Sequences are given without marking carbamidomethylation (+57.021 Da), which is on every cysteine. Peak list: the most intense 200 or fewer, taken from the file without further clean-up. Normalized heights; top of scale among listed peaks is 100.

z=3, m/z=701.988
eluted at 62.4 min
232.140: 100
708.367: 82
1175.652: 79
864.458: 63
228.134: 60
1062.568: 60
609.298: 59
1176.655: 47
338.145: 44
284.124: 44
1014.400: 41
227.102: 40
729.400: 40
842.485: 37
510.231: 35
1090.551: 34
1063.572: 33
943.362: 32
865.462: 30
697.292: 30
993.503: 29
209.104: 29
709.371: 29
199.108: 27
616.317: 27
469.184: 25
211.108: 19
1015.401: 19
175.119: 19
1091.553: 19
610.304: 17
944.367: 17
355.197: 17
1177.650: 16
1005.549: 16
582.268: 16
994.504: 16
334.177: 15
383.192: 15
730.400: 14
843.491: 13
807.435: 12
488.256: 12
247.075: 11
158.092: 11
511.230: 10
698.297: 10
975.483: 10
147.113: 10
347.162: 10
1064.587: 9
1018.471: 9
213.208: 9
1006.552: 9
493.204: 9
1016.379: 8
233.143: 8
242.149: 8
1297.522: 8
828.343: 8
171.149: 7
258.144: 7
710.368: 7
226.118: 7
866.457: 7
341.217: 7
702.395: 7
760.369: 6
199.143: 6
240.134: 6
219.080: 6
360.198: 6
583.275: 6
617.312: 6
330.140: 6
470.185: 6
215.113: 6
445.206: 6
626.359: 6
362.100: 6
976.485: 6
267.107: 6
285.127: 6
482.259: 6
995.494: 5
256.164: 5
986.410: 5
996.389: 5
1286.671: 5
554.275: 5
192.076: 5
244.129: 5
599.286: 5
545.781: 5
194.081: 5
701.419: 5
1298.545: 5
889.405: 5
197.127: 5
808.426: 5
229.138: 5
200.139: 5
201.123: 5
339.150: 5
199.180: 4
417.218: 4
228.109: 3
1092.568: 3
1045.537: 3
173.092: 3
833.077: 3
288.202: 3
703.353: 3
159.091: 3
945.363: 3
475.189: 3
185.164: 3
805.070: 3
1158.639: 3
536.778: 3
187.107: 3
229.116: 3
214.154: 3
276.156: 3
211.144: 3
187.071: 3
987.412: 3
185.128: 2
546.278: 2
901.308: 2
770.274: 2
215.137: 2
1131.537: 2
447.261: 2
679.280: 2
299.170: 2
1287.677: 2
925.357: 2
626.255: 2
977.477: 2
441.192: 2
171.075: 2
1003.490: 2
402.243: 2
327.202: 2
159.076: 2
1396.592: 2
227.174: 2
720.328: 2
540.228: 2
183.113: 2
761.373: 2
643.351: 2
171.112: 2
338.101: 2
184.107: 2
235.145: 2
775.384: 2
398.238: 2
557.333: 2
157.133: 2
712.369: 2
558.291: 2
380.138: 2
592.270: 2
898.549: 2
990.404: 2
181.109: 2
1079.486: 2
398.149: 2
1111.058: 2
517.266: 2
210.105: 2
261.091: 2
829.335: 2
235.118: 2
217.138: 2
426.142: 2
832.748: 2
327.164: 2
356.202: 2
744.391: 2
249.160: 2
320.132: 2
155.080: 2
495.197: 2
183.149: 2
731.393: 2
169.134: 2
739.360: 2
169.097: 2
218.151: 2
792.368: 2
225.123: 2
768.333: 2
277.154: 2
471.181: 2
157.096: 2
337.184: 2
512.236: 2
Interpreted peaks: 175.119 is y1, 232.140 is y2, 347.162 is y3, 510.231 is y4, 609.298 is y5, 708.367 is y6, 807.435 is y7, 864.458 is y8, 993.503 is y9, 1090.551 is y10, 545.781 is y10++, 209.104 is b2, 338.145 is b3, 469.184 is b4, 582.268 is b5, 697.292 is b6, 828.343 is b7, 943.362 is b8, 1014.400 is b9, 1297.522 is b12, 1396.592 is b13, 158.092 is y1-NH3, 215.113 is y2-NH3, 330.140 is y3-NH3, 493.204 is y4-NH3, 592.270 is y5-NH3, 975.483 is y9-H2O, 536.778 is y10-H2O++, 320.132 is b3-H2O, 679.280 is b6-H2O, 925.357 is b8-H2O, 996.389 is b9-H2O, 181.109 is a2, 441.192 is a4, 554.275 is a5, 986.410 is a9, 157.096 is int. GV, 159.076 is int. DA-CO, 169.097 is int. AP, 171.149 is int. VV-CO, 187.071 is int. DA, 199.108 is int. PE-CO, 199.143 is int. VV, 201.123 is int. ID-CO, 219.080 is int. DM-CO, 227.102 is int. PE, 229.116 is int. ID, 247.075 is int. DM, 256.164 is int. GVV, 261.091 is int. EM, 267.107 is int. HE, 284.124 is int. DAP, 362.100 is int. DMD, 380.138 is int. HEM-H2O, 383.192 is int. PEGV, 398.149 is int. HEM, 482.259 is int. PEGVV, 511.230 is int. HEMI, 233.143 is y2 M+1, 285.127 is int. DAP M+1, 339.150 is b3 M+1, 470.185 is b4 M+1, 512.236 is int. HEMI M+1, 546.278 is y10++ M+1, 583.275 is b5 M+1, 610.304 is y5 M+1, 698.297 is b6 M+1, 709.371 is y6 M+1, 865.462 is y8 M+1, 944.367 is b8 M+1, 945.363 is b8 M+2, 976.485 is y9-H2O M+1, 987.412 is a9 M+1, 994.504 is y9 M+1, 1015.401 is b9 M+1, 1091.553 is y10 M+1
Peptide call: AHEMIDMDAPEGVVVYDGR (0.99)
Modifications: none | Elemental formula: C89H138N24O31S2 | Calculated monoisotopic mass: 2102.9401 Da | Cleavages seen: 17 of 18 | Taxon: Dreissena polymorpha | Precursor neutral mass: 2102.942 Da

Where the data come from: This sample is of Dreissena polymorpha origin. The peptides come from proteins digested with trypsin. Mass spectrometer: Q Exactive HF.